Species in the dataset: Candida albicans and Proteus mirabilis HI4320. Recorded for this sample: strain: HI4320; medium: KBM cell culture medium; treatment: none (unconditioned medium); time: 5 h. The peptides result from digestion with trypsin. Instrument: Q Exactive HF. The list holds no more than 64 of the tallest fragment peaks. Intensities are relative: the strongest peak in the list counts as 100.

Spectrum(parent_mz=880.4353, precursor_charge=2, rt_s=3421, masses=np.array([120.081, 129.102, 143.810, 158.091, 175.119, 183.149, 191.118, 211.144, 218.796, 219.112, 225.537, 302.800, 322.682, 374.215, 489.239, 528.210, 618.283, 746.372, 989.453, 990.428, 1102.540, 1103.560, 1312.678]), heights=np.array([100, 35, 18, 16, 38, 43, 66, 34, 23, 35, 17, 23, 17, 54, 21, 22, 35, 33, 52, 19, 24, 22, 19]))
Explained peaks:
| m/z | ion |
|---|---|
| 175.119 | y1 +R |
| 374.215 | y3 +QA |
| 489.239 | y4 +D |
| 618.283 | y5 +E |
| 746.372 | y6 +K |
| 989.453 | y8 +NE |
| 1102.540 | y9 +L |
| 1312.678 | y11 +PL |
| 219.112 | b2 +AF |
| 158.091 | y1-NH3 |
| 528.210 | b5-NH3 |
| 191.118 | a2 |
| 183.149 | int(PL-CO) |
| 211.144 | int(PL) |
| 120.081 | F immonium |
Peptide call: AFDNPLLNEKEDQAR 0.99
Elemental formula: C75H118N22O27 | Calculated monoisotopic mass: 1758.8537 Da | Species: Proteus mirabilis